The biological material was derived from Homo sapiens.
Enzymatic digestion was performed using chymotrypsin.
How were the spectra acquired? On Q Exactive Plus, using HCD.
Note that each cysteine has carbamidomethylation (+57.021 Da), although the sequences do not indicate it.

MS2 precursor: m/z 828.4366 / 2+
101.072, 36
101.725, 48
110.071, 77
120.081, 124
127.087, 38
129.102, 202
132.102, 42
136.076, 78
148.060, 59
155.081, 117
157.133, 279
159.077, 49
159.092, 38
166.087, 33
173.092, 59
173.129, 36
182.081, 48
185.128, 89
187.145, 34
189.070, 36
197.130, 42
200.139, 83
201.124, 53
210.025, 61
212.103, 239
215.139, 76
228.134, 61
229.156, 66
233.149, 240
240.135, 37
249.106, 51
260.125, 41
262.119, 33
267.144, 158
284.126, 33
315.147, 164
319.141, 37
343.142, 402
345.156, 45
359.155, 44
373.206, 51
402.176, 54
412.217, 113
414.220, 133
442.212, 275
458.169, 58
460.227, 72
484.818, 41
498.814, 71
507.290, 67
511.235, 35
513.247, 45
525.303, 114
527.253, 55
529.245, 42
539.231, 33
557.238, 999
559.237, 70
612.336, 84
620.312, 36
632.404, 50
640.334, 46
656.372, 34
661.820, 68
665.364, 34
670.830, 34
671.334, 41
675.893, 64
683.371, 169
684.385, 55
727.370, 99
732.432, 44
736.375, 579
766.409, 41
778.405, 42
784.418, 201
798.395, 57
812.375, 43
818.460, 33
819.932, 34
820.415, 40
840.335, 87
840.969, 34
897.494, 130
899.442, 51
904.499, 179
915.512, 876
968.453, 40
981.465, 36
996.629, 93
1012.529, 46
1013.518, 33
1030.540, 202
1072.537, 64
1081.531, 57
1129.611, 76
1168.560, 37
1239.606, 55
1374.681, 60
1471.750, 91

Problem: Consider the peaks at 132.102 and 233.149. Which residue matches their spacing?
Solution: The gap is 101.047, which matches threonine (T), residue mass 101.048.

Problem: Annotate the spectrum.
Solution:
- internal PGGMVD, 557.24
- y9, 915.51
- y15^2+, 736.38
- internal PGGM, 343.14
- a2, 157.13
- internal PGGMV, 442.21
- y2, 233.15
- internal PGG, 212.10
- y10, 1030.54
- y9-H2O, 897.49
- internal PGEKI, 525.30
- internal PGEK, 412.22
- y15-H2O^2+, 727.37
- y15, 1471.75
- b2, 185.13
- internal PGEKIS, 612.34
- y11, 1129.61
- y2-H2O, 215.14
- y14, 1374.68
- y4-H2O, 373.21
- y10-H2O, 1012.53
- internal GGMV, 345.16
- y1, 132.10
- internal SAT, 260.13
- y8, 818.46
- internal PGE, 284.13
- y10-NH3, 1013.52

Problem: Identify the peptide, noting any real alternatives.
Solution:
#1 AIPGGMVDPGEKISATL (99%)

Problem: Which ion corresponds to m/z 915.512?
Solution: The peak at m/z 915.512 is assigned to y9, which represents the last 9 residues (PGEKISATL), charge 1+.

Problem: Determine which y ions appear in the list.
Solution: y1, y2, y8, y9, y10, y11, y14 and y15.